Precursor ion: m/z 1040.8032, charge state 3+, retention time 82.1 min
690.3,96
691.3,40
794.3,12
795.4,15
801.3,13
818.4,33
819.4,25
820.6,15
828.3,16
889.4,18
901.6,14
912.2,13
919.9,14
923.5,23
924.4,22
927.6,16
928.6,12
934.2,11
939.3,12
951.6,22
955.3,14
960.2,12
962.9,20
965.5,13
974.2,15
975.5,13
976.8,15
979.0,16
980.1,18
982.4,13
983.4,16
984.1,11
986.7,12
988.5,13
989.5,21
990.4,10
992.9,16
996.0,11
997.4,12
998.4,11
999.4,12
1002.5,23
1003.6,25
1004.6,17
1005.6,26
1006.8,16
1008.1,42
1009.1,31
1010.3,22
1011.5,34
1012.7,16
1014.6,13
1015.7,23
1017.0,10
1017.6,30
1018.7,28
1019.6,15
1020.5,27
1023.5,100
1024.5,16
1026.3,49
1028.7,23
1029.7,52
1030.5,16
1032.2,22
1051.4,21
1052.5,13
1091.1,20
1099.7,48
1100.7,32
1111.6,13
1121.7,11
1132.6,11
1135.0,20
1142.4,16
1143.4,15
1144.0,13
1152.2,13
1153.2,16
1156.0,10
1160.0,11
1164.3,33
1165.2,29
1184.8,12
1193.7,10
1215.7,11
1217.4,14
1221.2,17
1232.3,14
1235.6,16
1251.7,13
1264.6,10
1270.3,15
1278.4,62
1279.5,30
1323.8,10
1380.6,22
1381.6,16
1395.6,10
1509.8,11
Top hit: VLTC(triox)TDLEQGPNFFLDFENAQPTESEK
Assignment confidence: 80%
Competing matches: none of these (confidence 20%)
Precursor neutral mass: 3119.388 Da
Identified fragments: 690.3 = y6, 691.3 = y6 isotope, 794.3 = b7, 801.3 = y7-NH3, 818.4 = y7, 889.4 = y8, 901.6 = y15 2+, 923.5 = b8, 1023.5 = a9, 1051.4 = b9, 1052.5 = b9 isotope, 1099.7 = y19 2+, 1132.6 = y10, 1152.2 = b20 2+, 1164.3 = y20 2+, 1264.6 = b22 2+, 1278.4 = y22 2+, 1279.5 = y11

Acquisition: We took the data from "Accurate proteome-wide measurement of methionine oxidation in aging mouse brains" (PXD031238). Sample organism: Mus musculus. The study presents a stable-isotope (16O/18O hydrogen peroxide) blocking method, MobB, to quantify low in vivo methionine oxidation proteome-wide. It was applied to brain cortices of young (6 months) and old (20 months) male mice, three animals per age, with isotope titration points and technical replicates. Sample conditions: strain: C57BL/6; material: brain cortex. Protein digestion was performed with trypsin. Spectra from Orbitrap Fusion Lumos, fragmentation method CID. The fragment scans are low resolution (about ±0.5 m/z).